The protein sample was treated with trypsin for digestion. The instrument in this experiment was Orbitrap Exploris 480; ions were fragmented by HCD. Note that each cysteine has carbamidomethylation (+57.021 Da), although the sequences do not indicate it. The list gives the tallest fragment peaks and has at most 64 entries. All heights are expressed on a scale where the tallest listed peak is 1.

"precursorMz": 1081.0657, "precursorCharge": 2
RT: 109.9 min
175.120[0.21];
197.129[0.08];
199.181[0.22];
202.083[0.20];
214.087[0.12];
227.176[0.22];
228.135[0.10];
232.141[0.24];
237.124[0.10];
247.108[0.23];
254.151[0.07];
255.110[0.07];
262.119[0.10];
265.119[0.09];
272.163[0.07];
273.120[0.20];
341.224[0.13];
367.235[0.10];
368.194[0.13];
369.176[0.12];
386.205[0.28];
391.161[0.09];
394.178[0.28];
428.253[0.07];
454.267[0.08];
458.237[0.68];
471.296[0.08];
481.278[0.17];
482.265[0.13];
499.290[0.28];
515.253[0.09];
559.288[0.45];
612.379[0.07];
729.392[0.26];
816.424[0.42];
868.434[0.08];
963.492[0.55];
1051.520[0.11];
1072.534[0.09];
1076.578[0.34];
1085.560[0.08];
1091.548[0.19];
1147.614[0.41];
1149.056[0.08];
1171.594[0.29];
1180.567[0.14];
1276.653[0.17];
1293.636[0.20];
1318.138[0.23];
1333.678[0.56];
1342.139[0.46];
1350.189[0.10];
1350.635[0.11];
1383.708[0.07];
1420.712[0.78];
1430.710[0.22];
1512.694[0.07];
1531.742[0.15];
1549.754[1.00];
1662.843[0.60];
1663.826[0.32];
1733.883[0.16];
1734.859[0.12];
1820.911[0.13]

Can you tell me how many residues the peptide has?
A total of 21 residues.

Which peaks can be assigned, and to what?
175.12	y1+
199.18	a2+
202.08	int NS
227.18	b2+
228.14	int LN
232.14	y2+
254.15	int SAI-H2O
255.11	int NSA-H2O
272.16	int SAI
273.12	int NSA
386.21	int LNSA
428.25	b4+
458.24	y4+
471.30	a5+
481.28	b5-H2O+
482.27	b5-NH3+
499.29	b5+
559.29	y5+
612.38	b6+
729.39	y7+
816.42	y8+
963.49	y9+
1076.58	y10+
1085.56	b11+
1147.61	y11+
1276.65	y12+
1333.68	y13+
1420.71	y14+
1531.74	y15-H2O+
1549.75	y15+
1662.84	y16+
1733.88	y17+
1820.91	y18+

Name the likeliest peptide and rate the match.
  LLNSAIESGEALFSGITPEGR, 99%

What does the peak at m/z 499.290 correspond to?
m/z 499.290 corresponds to b5+, i.e. the first 5 residues (LLNSA), charge 1+.

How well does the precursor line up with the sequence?
The m/z should be 1081.0604 in theory, so the error is +4.9 ppm.

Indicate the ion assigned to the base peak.
Peak at m/z 1549.754, assigned y15+: the last 15 residues (ESGEALFSGITPEGR), charge 1+.